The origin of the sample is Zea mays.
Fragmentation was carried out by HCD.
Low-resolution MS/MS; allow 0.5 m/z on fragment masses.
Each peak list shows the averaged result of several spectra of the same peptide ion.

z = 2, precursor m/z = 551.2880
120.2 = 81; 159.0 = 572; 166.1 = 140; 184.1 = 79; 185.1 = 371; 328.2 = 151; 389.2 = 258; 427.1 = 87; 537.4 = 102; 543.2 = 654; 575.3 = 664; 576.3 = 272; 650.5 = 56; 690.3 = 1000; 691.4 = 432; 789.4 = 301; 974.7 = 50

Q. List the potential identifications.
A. QALVDWVDR - confident

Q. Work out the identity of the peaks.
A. 159.0 imm W, 389.2 y3, 543.2 precursor-17^2, 575.3 y4, 576.3 y4 iso1, 690.3 y5, 691.4 y5 iso1, 789.4 y6